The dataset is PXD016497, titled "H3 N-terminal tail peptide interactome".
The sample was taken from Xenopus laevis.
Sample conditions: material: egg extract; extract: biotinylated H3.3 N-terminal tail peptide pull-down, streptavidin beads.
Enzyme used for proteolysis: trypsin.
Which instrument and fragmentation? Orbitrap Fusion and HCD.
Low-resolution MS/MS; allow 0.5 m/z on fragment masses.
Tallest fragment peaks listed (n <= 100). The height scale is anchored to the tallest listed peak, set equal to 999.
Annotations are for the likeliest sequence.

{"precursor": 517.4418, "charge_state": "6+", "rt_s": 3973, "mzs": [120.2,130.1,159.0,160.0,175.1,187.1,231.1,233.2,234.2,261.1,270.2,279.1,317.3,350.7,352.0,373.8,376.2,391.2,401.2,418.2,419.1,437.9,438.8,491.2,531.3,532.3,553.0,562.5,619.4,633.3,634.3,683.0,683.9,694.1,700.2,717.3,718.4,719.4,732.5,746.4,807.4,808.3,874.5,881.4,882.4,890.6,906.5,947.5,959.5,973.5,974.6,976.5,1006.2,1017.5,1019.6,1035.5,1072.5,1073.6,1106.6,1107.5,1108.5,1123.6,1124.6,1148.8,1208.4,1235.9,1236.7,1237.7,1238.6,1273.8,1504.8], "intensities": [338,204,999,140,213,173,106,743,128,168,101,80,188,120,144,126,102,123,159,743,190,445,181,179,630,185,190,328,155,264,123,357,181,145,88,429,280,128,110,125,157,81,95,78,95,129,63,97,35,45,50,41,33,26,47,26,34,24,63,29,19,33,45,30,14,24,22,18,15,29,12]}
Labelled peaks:
m/z 159.0: W immonium
m/z 233.2: a2
m/z 418.2: y3
m/z 531.3: y4
m/z 717.3: y5
m/z 683.0: b11^2+
m/z 120.2: F immonium
m/z 562.5: b9^2+
m/z 175.1: y1
m/z 419.1: y3 isotope
m/z 532.3: y4 isotope
m/z 491.2: b4
m/z 261.1: b2
m/z 401.2: y3-NH3
m/z 732.5: b12^2+
m/z 376.2: b3
m/z 882.4: b15^2+
m/z 700.2: y5-NH3
m/z 881.4: b7
m/z 1106.6: b9-NH3
m/z 976.5: b8-H2O
m/z 1072.5: y9
m/z 1123.6: b9
m/z 1107.5: b9-NH3 isotope
m/z 1073.6: y9 isotope
Hits:
  FIDDPRHIEIQVLADKHGNALWLNER (prob. 99%)
Formula: C139H215N41O40 | Theoretical neutral mass: 3098.6050 Da | Precursor error: +0.7 ppm | Intensity explained: 56% | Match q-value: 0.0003 | Protein: Propionyl-CoA carboxylase alpha chain, mitochondrial (pcca.L, A0A1L8HH71) | Protein's organism: Xenopus laevis | Neutral mass: 3098.607 Da